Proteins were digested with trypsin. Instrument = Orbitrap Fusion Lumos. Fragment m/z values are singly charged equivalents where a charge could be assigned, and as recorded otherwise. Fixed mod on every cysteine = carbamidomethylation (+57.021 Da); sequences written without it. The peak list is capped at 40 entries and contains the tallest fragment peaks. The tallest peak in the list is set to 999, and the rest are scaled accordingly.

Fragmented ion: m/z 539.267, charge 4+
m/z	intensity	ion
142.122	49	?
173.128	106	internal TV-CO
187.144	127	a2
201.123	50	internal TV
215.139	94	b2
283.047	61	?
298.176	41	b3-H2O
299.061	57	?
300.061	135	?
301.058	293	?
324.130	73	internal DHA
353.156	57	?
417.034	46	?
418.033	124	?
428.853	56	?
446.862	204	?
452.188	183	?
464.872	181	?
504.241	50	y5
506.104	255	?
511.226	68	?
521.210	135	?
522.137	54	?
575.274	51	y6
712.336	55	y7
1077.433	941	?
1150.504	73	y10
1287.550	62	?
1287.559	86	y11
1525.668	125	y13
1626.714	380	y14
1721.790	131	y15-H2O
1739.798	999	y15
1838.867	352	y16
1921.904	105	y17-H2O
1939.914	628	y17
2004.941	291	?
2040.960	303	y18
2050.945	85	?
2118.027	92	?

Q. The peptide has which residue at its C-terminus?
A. Lysine [K].

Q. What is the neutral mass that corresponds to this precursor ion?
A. 2153.039 Da = 4 × (m/z − 1.00728).

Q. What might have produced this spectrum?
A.
  LTTVLTTHHHWDHAGGNEK: 99%